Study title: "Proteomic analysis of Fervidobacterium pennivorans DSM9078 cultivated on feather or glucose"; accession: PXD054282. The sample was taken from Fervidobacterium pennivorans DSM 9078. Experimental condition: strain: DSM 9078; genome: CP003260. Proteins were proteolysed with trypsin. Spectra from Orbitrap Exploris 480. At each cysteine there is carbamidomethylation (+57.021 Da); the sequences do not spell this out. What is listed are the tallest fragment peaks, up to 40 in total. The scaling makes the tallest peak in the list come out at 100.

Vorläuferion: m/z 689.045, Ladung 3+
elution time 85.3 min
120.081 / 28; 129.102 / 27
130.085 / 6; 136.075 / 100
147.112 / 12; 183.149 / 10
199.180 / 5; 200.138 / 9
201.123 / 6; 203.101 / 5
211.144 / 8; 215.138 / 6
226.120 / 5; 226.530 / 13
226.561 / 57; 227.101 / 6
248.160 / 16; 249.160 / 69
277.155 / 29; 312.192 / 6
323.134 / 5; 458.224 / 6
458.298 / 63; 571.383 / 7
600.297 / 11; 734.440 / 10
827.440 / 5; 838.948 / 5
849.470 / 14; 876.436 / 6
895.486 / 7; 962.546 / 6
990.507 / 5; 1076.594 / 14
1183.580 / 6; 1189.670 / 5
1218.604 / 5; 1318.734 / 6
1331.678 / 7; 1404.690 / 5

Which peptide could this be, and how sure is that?
IYLDNKELNLDYLPLTK (99%)

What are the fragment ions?
y1-18 at 129.102, y1-17 at 130.085, imm. Y at 136.075, y1 at 147.112, int(LP-28) at 183.149, int(LP) at 211.144, int(LT) at 215.138, y2 at 248.160, a2 at 249.160, b2 at 277.155, int(PLT) at 312.192, y4 at 458.298, y5 at 571.383, y6 at 734.440, y7 at 849.470, b7 at 876.436, y8 at 962.546, y9 at 1076.594, y10 at 1189.670, y11 at 1318.734, b11 at 1331.678

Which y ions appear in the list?
y1, y2, y4, y5, y6, y7, y8, y9, y10 and y11.

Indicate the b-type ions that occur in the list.
b2, b7 and b11.

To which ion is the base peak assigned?
The signal at m/z 136.075 is annotated imm. Y: the immonium ion of tyrosine.

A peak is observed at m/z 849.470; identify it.
The ion at m/z 849.470 is y7, corresponding to the last 7 residues (DYLPLTK), charge 1+.